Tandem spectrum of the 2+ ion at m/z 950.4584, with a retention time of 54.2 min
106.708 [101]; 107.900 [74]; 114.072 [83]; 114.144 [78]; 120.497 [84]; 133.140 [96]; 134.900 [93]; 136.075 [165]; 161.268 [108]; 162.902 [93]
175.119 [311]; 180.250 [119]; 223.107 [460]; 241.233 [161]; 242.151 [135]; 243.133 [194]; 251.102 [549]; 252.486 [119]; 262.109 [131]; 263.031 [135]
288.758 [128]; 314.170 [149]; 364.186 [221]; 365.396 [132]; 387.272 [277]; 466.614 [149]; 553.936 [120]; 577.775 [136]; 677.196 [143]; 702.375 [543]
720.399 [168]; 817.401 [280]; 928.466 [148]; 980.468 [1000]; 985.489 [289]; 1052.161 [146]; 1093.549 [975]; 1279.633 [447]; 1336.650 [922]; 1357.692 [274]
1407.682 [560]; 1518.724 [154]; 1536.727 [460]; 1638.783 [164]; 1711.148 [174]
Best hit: SYIEAGWLYDAEDVIR - 99%
Modifications: none; Mass error: -1.5 ppm; Intensity explained: 67%; Bonds covered: 11 of 15; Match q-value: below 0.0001; Neutral mass: 1898.902 Da; Residues the ladder does not order: S1-Y2, A11-D13, V14-I15
Peak assignments: 980.47 -> y8, 1093.55 -> y9, 1336.65 -> y11, 1407.68 -> y12, 251.10 -> b2, 702.38 -> y6, 223.11 -> a2, 1536.73 -> y13, 1279.63 -> y10, 175.12 -> y1, 817.40 -> y7, 387.27 -> y3, 364.19 -> b3, 243.13 -> internal IE, 136.08 -> immonium Y, 1518.72 -> y13-H2O, 314.17 -> internal IEA

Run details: The sample was sourced from Prevotella intermedia ATCC 25611 = DSM 20706. Recorded for this sample: strain: ATCC 25611. Cleavage enzyme: trypsin. Measured on Orbitrap Fusion Lumos.